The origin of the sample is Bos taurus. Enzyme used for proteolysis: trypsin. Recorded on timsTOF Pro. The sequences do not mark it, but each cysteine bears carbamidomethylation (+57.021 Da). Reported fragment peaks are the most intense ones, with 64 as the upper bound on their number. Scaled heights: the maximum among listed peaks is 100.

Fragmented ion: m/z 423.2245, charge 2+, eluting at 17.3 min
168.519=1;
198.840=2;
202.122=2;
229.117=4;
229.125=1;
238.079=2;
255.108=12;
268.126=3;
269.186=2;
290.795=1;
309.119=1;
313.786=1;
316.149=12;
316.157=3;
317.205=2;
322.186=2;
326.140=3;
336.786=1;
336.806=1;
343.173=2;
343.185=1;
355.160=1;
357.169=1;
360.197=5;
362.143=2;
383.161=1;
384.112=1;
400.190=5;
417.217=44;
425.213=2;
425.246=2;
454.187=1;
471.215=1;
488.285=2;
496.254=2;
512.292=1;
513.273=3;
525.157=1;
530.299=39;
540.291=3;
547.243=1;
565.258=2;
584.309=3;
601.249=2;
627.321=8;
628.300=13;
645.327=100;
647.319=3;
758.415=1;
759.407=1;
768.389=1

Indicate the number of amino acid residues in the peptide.
8 residues.

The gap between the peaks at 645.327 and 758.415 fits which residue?
The distance between the peaks is 113.088, which fits the residue mass of leucine or isoleucine (L/I), 113.084.

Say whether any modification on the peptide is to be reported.
No.

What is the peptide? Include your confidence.
1. SLDLGANR (confidence 0.99)

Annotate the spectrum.
internal LD 229.117; b3 316.149; y3-17 343.173; y3 360.197; y4-17 400.190; y4 417.217; y5-17 513.273; y5 530.299; y6-18 627.321; y6-17 628.300; y6 645.327; y7 758.415

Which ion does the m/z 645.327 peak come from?
Identity of m/z 645.327: y6 - the last 6 residues (DLGANR), charge 1+.

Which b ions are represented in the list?
b3.

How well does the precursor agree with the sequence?
Referenced to the computed m/z of 423.2274, the error is -6.9 ppm.